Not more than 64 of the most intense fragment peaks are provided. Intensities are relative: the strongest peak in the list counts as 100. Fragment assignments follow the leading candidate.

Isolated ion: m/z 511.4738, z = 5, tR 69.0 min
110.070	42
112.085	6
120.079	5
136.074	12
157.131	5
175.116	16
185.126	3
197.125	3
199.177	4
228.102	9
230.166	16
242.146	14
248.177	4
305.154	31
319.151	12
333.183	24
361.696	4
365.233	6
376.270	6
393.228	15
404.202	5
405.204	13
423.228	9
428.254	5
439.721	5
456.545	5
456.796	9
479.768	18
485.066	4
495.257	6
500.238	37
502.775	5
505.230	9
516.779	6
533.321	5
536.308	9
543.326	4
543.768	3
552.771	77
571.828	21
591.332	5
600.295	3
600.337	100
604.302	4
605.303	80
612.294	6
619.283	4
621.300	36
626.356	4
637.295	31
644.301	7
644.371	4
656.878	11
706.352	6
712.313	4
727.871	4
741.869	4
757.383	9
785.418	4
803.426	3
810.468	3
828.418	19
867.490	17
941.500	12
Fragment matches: 600.337 y_12²⁺; 605.303 b_3; 552.771 b_7²⁺; 110.070 imm. H; 500.238 DIRD internal; 621.300 b_8²⁺; 333.183 y_3; 571.828 y_11²⁺; 828.418 y_8-NH3; 479.768 y_9²⁺; 230.166 whole tag; 175.116 y_1; 393.228 b_1; 242.146 IGA internal; 941.500 y_9-NH3; 136.074 imm. Y; 656.878 y_13²⁺; 757.383 y_7-NH3; 536.308 y_10²⁺; 423.228 y_8²⁺; 505.230 y_5; 644.301 y_6-NH3; 112.085 imm. R-NH3; 365.233 a_1; 495.257 b_6²⁺; 612.294 b_8-H2O²⁺; 706.352 b_10²⁺; 591.332 y_12-H2O²⁺; 157.131 AL-CO internal; 712.313 PDIRDD internal; 741.869 b_11²⁺; 185.126 AL internal; 543.768 b_7-H2O²⁺
Suggested sequence: (tmt)-YPDIRDDHIGALLALRGDASR
How sure: 0.99
Next best: none
PTMs: a TMT 6/10/11-plex tag on the N-terminus | Chemical formula: C108[13C]4H182N33[15N]O34 | Theoretical neutral mass: 2552.3662 Da | Mass error: -13.1 ppm | Share of listed intensity explained: 74% | Bonds covered: 13 of 20 | Precursor neutral mass: 2552.333 Da | Stretches of unproven order: P2-D3, I4-D6, A14-R16, G17-D18, A19-S20

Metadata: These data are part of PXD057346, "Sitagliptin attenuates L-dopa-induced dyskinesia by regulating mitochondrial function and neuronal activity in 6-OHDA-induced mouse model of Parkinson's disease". In terms of species, the sample is from Mus musculus. The sample: run type: fraction series; material: striatum; mixed conditions: vehicle + L-dopa and sitagliptin + L-dopa; fraction: fraction 09. Proteins were proteolysed with trypsin. For these measurements the instrument was Orbitrap Exploris 240 and fragmentation was done by HCD.